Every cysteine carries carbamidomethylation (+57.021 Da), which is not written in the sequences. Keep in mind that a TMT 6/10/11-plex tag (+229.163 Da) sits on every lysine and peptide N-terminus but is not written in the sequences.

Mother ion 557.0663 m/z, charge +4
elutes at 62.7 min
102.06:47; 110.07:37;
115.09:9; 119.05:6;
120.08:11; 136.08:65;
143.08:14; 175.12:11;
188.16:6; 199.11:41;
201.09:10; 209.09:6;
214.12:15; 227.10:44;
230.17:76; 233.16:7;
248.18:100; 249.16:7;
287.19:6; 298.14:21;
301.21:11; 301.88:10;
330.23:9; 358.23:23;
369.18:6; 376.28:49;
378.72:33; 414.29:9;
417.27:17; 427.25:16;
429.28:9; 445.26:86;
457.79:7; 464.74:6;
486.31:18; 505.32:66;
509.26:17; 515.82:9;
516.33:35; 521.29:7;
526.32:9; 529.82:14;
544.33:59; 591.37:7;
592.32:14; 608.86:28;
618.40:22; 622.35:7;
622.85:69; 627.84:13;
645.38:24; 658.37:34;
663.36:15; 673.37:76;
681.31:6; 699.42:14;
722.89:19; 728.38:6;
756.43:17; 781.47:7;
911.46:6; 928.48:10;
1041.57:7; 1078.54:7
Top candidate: KAAQNSGEAEYIEK (high)
Formula: C89[13C]12H164N21[15N]3O31; Theoretical neutral mass: 2224.2308 Da; Mass error: +2.4 ppm; Matched intensity: 34%; Observed mass: 2224.236 Da
Annotated peaks:
102.06 imm E
136.08 imm Y
230.17 whole tag
376.28 y1
429.28 b4^2
486.31 b5^2
505.32 y2
529.82 b6^2
618.40 y3
622.85 b8^2
658.37 b9^2
722.89 b10^2
781.47 y4

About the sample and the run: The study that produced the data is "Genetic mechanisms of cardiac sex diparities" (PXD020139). Sample: Mus musculus. Experimental condition: material: heart; mixed conditions: sexes and strains or genotypes in one TMT set; fraction: 3. The proteins were cleaved with trypsin. Fragment spectra were generated by HCD and measured on Q Exactive HF.